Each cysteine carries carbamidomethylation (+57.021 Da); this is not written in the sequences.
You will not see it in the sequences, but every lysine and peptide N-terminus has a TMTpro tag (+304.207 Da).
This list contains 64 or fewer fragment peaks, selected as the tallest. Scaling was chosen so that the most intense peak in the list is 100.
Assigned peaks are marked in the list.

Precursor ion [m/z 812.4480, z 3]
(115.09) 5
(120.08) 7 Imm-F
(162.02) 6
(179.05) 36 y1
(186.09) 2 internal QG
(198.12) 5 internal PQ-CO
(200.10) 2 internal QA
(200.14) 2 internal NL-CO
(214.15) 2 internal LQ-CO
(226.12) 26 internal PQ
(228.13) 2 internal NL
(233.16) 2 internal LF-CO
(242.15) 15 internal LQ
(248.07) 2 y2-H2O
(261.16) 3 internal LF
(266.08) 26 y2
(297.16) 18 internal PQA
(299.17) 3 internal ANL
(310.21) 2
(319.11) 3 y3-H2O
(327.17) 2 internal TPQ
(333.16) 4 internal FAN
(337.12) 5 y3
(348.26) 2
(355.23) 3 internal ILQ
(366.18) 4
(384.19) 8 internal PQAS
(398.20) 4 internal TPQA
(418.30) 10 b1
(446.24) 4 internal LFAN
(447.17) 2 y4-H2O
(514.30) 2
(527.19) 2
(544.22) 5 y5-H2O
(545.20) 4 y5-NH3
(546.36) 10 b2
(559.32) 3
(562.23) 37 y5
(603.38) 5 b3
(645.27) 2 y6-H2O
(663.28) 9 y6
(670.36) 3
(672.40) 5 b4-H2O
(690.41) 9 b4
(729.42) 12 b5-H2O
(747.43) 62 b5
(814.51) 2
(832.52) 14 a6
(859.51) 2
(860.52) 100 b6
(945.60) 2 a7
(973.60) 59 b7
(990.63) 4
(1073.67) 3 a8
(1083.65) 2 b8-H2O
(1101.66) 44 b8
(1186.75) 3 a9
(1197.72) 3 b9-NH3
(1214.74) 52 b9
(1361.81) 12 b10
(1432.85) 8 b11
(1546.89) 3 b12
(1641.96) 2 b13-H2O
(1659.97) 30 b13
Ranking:
#1 IQGSGILQLFANLLTPQASC - 0.99
Calculated mass: 2434.3215 Da | Precursor error: +0.3 ppm | Backbone bonds with an ion: 18 of 19 | Protein match: Rap1 GTPase-GDP dissociation stimulator 1 (Rap1gds1, A0A0G2K1D2) | Precursor neutral mass: 2434.322 Da | Residues whose order the peaks leave open: P16-Q17

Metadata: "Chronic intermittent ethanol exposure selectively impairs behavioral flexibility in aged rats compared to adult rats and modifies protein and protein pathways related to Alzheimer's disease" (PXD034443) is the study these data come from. Species: Rattus norvegicus. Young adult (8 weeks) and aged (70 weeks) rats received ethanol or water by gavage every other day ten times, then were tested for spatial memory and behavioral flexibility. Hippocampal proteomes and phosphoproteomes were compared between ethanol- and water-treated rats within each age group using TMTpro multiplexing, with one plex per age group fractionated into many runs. Recorded for this sample: material: hippocampus; time: aged (70 weeks old at start); tmt mix: ethanol gavage and water gavage rats; fraction: 13. Digestion of the proteins employed trypsin. Instrument used: Q Exactive HF.